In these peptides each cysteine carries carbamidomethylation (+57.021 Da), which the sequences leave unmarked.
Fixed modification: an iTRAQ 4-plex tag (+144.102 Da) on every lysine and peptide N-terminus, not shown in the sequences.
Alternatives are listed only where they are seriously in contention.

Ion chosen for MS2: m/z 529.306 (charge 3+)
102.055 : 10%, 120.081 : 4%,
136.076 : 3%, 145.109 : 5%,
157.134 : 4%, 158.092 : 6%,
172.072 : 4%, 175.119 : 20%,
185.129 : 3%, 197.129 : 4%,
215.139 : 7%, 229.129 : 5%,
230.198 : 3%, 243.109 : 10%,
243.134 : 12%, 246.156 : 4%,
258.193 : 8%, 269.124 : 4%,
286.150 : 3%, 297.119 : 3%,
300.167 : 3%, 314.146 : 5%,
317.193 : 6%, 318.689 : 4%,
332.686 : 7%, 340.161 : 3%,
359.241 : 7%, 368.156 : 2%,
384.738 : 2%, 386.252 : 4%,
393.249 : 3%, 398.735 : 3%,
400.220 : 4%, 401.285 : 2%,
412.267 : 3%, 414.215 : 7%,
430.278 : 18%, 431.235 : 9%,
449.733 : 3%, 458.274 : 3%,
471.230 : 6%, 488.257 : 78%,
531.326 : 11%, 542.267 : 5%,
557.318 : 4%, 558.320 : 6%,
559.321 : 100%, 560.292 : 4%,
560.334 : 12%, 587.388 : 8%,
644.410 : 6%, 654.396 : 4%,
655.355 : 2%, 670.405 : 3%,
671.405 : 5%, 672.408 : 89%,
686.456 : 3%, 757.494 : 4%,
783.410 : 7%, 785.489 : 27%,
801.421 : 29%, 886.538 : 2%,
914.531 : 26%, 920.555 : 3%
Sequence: LTAEILELAGNAAR (prob. 99%)
Mods: only the fixed ones
Molecular formula: C66[13C]3H120N19[15N]O22
Monoisotopic mass: 1584.8957 Da
Bond coverage: 12 of 13
Stretches of unproven order: L8-A9
Annotated peaks:
559.321 b4
672.408 b5
488.257 y5
801.421 y8
785.489 b6
914.531 b7
175.119 y1
430.278 b3
243.134 internal EI
531.326 a4
102.055 immonium E
243.109 internal AGN
431.235 y4
258.193 b1
783.410 y8-H2O
359.241 b2
215.139 internal EI-CO
644.410 a5
158.092 y1-NH3
317.193 y3
471.230 y5-NH3
314.146 internal AGNA
145.109 whole tag
542.267 y6-NH3
229.129 y2-NH3
654.396 b5-H2O
757.494 a6
246.156 y2
157.134 internal LA-CO
172.072 internal GN
300.167 y3-NH3
412.267 b3-H2O
185.129 internal LA
230.198 a1
886.538 a7
655.355 y7-NH3

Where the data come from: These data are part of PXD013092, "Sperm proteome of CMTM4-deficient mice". Sampled organism(s): Mus musculus. Conditions of this sample: material: sperm; itraq mix: Cmtm4 knockout and wild type. Enzymatic digestion was performed using trypsin. Data were collected on Q Exactive.